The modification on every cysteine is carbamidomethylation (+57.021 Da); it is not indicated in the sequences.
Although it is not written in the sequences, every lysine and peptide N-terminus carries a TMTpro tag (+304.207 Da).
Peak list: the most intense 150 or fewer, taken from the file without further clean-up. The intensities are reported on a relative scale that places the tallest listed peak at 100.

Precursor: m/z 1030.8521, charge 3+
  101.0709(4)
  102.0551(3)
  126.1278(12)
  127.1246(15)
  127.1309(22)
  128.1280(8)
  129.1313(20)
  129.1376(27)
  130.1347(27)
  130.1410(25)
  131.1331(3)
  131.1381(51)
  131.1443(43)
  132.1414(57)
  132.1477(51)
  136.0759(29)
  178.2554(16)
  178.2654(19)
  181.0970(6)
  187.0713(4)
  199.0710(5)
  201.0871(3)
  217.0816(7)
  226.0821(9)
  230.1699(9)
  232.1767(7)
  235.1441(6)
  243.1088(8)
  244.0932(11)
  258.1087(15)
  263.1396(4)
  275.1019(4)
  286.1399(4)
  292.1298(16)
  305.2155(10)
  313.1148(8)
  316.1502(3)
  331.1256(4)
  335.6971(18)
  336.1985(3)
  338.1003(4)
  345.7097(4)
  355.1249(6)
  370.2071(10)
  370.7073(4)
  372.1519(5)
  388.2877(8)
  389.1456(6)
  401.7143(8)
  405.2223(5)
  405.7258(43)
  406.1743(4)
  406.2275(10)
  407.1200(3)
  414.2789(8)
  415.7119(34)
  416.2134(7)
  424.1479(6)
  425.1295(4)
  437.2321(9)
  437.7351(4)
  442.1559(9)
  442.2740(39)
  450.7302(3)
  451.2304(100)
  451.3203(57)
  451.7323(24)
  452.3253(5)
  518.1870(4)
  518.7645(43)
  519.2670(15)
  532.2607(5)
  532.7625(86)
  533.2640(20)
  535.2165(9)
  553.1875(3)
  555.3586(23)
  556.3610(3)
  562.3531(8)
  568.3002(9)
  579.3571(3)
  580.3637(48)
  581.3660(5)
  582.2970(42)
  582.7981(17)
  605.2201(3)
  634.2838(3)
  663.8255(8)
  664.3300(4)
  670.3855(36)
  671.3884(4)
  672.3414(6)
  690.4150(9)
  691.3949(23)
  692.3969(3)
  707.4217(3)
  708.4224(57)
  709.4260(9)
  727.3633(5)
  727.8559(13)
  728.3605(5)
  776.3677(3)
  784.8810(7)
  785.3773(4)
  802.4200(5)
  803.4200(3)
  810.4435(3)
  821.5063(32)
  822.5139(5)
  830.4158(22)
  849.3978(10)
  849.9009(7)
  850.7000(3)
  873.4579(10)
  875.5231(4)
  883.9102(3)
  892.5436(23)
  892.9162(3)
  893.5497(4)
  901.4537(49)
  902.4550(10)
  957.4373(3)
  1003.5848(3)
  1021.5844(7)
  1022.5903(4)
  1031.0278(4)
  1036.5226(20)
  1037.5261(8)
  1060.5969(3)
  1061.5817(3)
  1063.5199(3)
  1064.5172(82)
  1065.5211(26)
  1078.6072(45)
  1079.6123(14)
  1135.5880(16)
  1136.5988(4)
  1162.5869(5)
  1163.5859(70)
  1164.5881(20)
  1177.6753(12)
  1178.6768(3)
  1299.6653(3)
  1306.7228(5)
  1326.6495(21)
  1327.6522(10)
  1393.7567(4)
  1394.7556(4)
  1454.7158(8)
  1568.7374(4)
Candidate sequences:
#1 HIDCAYVYQNESEVGEAIQEK	99%
Bonds covered: 20 of 20 | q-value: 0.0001 | Protein: aldose reductase (Akr1b10, Q8BIV6) | Residues: 42-62 | Organism: Mus musculus | Order taken from the database: none
Peak labels: 451.2304 b_5++, 532.7625 b_6++, 1064.5172 b_6+, 1163.5859 b_7+, 132.1414 tag reporter, 708.4224 y_3+, 451.3203 y_1+, 132.1477 tag reporter, 131.1381 tag reporter, 901.4537 b_5+, 580.3637 y_2+, 1078.6072 y_7+, 131.1443 tag reporter, 582.2970 b_7++, 442.2740 b_1+, 670.3855 b_3+, 415.7119 b_4++, 821.5063 y_4+, 136.0759 Y immonium, 130.1347 tag reporter, 129.1376 tag reporter, 1065.5211 b_6+ 13C, 130.1410 tag reporter, 451.7323 b_5++ 13C, 555.3586 b_2+, 691.3949 y_3-NH3+, 892.5436 y_5+, 830.4158 b_4+, 127.1309 tag reporter, 1326.6495 b_8+, 533.2640 b_6++ 13C, 1164.5881 b_7+ 13C, 1036.5226 a_6+, 129.1313 tag reporter, 335.6971 b_3++, 582.7981 b_7++ 13C, 1135.5880 a_7+, 292.1298 int(YQ), 127.1246 tag reporter, 258.1087 int(QE), 1079.6123 y_7+ 13C, 727.8559 b_9++, 126.1278 tag reporter, 1177.6753 y_8+, 244.0932 int(NE), 873.4579 a_5+, 902.4550 b_5+ 13C, 1327.6522 b_8+ 13C, 305.2155 cleaved tag, 849.3978 b_11++, 709.4260 y_3+ 13C, 690.4150 y_3-H2O+, 535.2165 int(YQNE), 226.0821 int(NE-H2O), 414.2789 a_1+, 243.1088 int(QN), 1037.5261 a_6+ 13C, 562.3531 y_2-H2O+, 313.1148 int(NES-H2O), 663.8255 b_8++, 1454.7158 b_9+, 128.1280 tag reporter, 416.2134 b_4++ 13C, 217.0816 int(ES), 784.8810 b_10++, 849.9009 b_11++ 13C, 1021.5844 y_6+, 235.1441 int(YV-CO), 199.0710 int(ES-H2O), 581.3660 y_2+ 13C, 1306.7228 y_9+, 802.4200 a_4+, 372.1519 int(QNE), 728.3605 b_9++ 13C, 452.3253 y_1+ 13C, 822.5139 y_4+ 13C, 345.7097 y_3-H2O++, 664.3300 b_8++ 13C, 785.3773 b_10++ 13C, 187.0713 int(GE), 1393.7567 y_10+, 406.1743 int(YQN), 1022.5903 y_6+ 13C, 263.1396 int(YV), 875.5231 y_5-NH3+, 1136.5988 a_7+ 13C, 1394.7556 y_10+ 13C, 331.1256 int(NES), 893.5497 y_5+ 13C, 286.1399 int(EVG), 671.3884 b_3+ 13C, 1568.7374 b_10+, 101.0709 Q immonium, 131.1331 tag reporter, 1061.5817 y_7-NH3+, 692.3969 y_3-NH3+ 13C, 1178.6768 y_8+ 13C, 776.3677 b_10-NH3++, 201.0871 int(EA), 957.4373 b_13++, 336.1985 b_3++ 13C, 883.9102 b_12-H2O++, 316.1502 int(SEV), 1003.5848 y_6-H2O+, 102.0551 E immonium, 892.9162 b_12++, 556.3610 b_2+ 13C, 803.4200 a_4+ 13C, 1060.5969 y_7-H2O+

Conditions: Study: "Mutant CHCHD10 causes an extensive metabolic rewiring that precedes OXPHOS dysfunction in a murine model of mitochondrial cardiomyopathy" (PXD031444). The sample material stems from Mus musculus. Recorded for this sample: material: heart. Proteolytic enzyme: trypsin. MS/MS on Orbitrap Fusion Lumos, fragmentation by HCD.